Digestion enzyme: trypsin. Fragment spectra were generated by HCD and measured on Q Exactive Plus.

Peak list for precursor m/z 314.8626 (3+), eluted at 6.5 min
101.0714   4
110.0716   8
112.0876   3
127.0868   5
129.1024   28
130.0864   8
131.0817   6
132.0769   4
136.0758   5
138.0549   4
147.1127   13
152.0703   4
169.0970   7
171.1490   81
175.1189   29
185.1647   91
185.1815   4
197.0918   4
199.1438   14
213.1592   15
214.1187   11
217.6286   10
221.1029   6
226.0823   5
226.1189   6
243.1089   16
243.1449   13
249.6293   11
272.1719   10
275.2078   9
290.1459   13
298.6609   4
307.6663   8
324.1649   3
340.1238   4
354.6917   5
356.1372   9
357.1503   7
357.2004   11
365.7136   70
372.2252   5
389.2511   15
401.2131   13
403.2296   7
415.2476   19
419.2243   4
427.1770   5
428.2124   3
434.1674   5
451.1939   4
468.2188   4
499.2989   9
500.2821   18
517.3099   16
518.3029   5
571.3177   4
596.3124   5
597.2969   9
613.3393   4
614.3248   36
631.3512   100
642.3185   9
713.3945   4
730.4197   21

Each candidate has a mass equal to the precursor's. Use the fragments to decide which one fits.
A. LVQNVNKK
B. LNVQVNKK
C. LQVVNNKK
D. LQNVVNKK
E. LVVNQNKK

E: LVVNQNKK.

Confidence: confident
Peak annotations: [(631.3512, "y5+"), (185.1647, "a2+"), (171.1490, "int VV-CO"), (365.7136, "y6++"), (614.3248, "y5-NH3+"), (129.1024, "y1-H2O+"), (730.4197, "y6+"), (415.2476, "y7++"), (500.2821, "y4-NH3+"), (243.1089, "int NQ"), (517.3099, "y4+"), (213.1592, "b2+"), (389.2511, "y3+"), (199.1438, "int VV"), (243.1449, "int NK"), (147.1127, "y1+"), (214.1187, "int VN"), (357.2004, "y6-NH3++"), (499.2989, "y4-H2O+"), (275.2078, "y2+"), (307.6663, "y5-NH3++"), (130.0864, "y1-NH3+"), (357.1503, "int NQN"), (372.2252, "y3-NH3+"), (101.0714, "imm. Q"), (713.3945, "y6-NH3+")]